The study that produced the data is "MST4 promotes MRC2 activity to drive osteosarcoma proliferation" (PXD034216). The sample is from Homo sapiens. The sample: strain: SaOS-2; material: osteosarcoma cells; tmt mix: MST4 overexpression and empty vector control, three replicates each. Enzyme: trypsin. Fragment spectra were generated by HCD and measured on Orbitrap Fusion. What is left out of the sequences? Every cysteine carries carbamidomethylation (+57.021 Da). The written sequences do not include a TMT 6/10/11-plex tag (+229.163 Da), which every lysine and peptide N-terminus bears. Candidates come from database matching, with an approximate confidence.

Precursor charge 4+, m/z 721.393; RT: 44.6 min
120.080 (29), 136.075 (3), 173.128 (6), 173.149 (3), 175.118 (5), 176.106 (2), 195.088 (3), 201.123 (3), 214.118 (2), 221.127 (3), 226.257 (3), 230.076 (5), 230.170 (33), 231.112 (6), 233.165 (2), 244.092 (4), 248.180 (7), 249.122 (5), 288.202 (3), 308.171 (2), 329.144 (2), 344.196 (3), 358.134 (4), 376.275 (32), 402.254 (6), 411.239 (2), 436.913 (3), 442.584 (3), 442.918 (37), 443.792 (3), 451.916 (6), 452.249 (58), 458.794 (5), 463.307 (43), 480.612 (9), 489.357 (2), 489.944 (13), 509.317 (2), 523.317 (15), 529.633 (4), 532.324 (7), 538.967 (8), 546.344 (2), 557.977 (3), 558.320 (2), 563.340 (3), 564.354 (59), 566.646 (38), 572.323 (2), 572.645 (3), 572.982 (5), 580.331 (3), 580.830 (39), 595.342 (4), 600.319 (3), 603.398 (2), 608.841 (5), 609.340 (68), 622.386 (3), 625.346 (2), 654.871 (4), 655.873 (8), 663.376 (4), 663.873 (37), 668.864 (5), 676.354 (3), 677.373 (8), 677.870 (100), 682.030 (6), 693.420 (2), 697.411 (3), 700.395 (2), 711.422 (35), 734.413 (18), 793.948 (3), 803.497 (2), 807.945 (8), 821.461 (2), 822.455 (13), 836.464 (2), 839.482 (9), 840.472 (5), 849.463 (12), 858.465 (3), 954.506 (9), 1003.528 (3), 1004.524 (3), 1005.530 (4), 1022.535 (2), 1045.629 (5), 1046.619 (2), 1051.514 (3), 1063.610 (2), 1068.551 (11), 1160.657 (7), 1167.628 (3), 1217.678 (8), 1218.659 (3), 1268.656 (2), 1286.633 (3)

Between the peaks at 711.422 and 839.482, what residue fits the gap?
That is a gap of 128.060, so it matches glutamine (Q) (residue mass 128.059).

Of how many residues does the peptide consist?
It contains 19 residues.

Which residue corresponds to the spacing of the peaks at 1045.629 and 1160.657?
The interval measures 115.028 and matches asparagine (N) with deamidation, residue mass 115.027.

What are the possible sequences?
SKEIEN(deam)GHIFTVNDQFTSK
Estimated probability: 99%
Competing matches: -

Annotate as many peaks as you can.
* 120.080 = immonium F
* 173.128 = int(TV-CO)
* 195.088 = int(GH)
* 201.123 = int(TV)
* 214.118 = int(VN)
* 221.127 = int(FT-CO)
* 230.076 = int(ND)
* 230.170 = whole tag
* 231.112 = int(FT-H2O)
* 244.092 = int(DQ)
* 249.122 = int(FT)
* 308.171 = int(GHI)
* 329.144 = int(VND)
* 358.134 = int(NDQ)
* 376.275 = y1+
* 402.254 = b3++
* 411.239 = y5-H2O++
* 452.249 = b8+++
* 458.794 = b4++
* 463.307 = y2+
* 489.944 = b9+++
* 523.317 = b5++
* 538.967 = b10+++
* 546.344 = y3-H2O+
* 564.354 = y3+
* 572.323 = b6-NH3++
* 572.645 = b11+++
* 572.982 = b11+++ M+1
* 580.830 = b6++
* 609.340 = b7++
* 668.864 = b8-H2O++
* 677.870 = b8++
* 682.030 = b14+++
* 711.422 = y4+
* 734.413 = b9++
* 803.497 = b3+
* 807.945 = b10++
* 822.455 = y5-NH3+
* 839.482 = y5+
* 849.463 = b11-H2O++
* 858.465 = b11++
* 954.506 = y6+
* 1022.535 = b14++
* 1045.629 = b5+
* 1051.514 = y7-NH3+
* 1068.551 = y7+
* 1160.657 = b6+
* 1167.628 = y8+
* 1217.678 = b7+
* 1268.656 = y9+